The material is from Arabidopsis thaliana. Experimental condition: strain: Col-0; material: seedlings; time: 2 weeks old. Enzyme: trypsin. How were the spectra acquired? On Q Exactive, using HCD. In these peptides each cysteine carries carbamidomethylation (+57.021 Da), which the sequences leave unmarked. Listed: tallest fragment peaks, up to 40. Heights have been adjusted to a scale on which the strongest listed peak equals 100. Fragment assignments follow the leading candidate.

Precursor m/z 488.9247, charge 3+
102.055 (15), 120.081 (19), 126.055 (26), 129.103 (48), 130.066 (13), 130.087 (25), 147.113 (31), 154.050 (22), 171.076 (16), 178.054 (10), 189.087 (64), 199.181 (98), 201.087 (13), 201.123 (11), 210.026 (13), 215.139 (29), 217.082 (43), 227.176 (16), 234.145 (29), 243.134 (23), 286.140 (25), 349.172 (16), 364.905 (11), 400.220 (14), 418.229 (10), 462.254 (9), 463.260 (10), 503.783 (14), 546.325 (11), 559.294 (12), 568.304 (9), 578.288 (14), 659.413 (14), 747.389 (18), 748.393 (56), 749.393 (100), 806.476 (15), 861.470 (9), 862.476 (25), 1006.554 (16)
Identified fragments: 147.113 y1 | 418.229 y4 | 546.325 y5 | 659.413 y6 | 806.476 y7 | 1006.554 y9 | 503.783 y9 2+ | 568.304 y10 2+ | 217.082 b2 | 129.103 y1-H2O | 130.087 y1-NH3 | 201.123 y2-NH3 | 400.220 y4-H2O | 559.294 y10-H2O 2+ | 189.087 a2 | 102.055 immonium E | 120.081 immonium F
Proposed peptide: SELEAEFIKEAAK
How sure: almost certain
Modifications: none
Formula: C65H105N15O23
Precursor mass error: +1.0 ppm
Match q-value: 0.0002